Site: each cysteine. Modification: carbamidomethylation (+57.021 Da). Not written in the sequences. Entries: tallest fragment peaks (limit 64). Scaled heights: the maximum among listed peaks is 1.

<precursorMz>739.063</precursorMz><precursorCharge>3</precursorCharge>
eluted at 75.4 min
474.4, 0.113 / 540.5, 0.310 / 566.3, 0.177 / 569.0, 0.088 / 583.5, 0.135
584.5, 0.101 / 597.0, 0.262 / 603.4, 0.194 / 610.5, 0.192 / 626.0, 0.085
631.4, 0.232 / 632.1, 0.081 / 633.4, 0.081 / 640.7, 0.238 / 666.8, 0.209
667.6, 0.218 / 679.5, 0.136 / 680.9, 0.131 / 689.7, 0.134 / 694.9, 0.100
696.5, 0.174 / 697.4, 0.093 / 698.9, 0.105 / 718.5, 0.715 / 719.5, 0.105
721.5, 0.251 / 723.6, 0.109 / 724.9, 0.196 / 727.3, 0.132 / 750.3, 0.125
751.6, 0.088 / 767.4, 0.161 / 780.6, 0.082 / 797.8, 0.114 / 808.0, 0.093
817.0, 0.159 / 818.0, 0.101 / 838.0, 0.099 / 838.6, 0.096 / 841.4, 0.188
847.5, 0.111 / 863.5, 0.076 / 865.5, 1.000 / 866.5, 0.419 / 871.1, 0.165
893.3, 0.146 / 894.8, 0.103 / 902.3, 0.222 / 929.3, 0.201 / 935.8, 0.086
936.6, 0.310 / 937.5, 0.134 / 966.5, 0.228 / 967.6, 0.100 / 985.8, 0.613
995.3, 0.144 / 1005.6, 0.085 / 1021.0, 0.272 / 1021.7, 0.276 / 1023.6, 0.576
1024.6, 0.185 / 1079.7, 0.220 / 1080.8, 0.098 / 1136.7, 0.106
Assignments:
474.4 → y4+
603.4 → y5+
718.5 → y6+
865.5 → y7+
936.6 → y8+
1023.6 → y9+
1136.7 → y10+
689.7 → y12++
724.9 → y13++
817.0 → y15++
902.3 → y17++
583.5 → b7+
696.5 → b8+
767.4 → b9+
838.6 → b10+
966.5 → b11+
540.5 → b12++
597.0 → b13++
640.7 → b14++
985.8 → b20++
679.5 → b8-NH3+
1079.7 → b12+ or y21++
697.4 → b8+ isotope
719.5 → y6+ isotope
866.5 → y7+ isotope
967.6 → b11+ isotope
1024.6 → y9+ isotope
Likeliest peptide: GAVNAGLLAAQILSAFDEDLAR
Probability correct: 0.99
Monoisotopic mass: 2214.1644 Da | Share of listed intensity explained: 59% | Bond coverage: 14 of 21 | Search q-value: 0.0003 | Protein match: N5-carboxyaminoimidazole ribonucleotide mutase (purE, P12044) | Precursor neutral mass: 2214.167 Da | Order not shown by the fragments: G1-A5, G6-L7, D19-L20, A21-R22

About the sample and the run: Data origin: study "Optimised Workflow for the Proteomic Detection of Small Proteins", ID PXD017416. The sample is from Bacillus subtilis subsp. subtilis str. 168. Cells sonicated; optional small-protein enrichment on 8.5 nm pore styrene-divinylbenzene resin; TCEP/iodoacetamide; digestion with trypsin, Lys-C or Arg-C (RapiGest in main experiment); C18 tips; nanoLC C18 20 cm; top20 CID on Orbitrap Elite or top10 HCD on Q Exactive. Sample details: strain: 168 trp+; material: cells (intracellular proteins); extract: Arg-C digest; method: LTQ Orbitrap Elite, CID. Cleaved with trypsin. Method used for fragmentation: CID. Fragments were measured at unit resolution, so match them within 0.5 m/z.